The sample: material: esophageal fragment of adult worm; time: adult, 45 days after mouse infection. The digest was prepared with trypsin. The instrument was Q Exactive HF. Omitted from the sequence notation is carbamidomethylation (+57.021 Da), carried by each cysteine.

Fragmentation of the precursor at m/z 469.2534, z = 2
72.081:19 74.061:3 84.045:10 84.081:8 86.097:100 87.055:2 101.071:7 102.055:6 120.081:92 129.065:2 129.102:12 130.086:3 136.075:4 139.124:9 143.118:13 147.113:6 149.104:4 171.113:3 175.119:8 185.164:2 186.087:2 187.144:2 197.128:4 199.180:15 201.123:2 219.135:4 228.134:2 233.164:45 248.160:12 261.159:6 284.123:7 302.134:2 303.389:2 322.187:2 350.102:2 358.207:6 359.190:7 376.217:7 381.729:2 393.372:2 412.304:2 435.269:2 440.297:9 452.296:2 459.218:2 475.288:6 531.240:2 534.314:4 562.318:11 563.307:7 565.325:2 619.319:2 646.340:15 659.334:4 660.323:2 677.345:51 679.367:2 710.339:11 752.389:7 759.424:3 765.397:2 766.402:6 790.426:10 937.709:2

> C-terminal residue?
K = lysine.

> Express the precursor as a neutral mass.
Take the m/z, subtract 1.00728, multiply what remains by 2, and you get 936.492 Da.

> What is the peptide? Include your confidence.
FLDSVQTK [99%]

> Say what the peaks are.
immonium L/I at 86.097, immonium F at 120.081, y_6 at 677.345, a_2 at 233.164, immonium V at 72.081, y_2 at 248.160, y_1-H2O at 129.102, y_5 at 562.318, immonium Q-NH3 at 84.045, y_7 at 790.426, immonium K-NH3 at 84.081, y_3-NH3 at 359.190, int DSV-H2O at 284.123, y_3 at 376.217, immonium Q at 101.071, b_2 at 261.159, y_3-H2O at 358.207, y_1 at 147.113, y_4 at 475.288, y_6-H2O at 659.334, y_1-NH3 at 130.086, immonium T at 74.061, y_6-NH3 at 660.323, int VQ at 228.134, int DSV at 302.134

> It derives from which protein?
SBF2 domain-containing protein (G4M0L4), residues 50 to 57.

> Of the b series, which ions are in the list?
b2.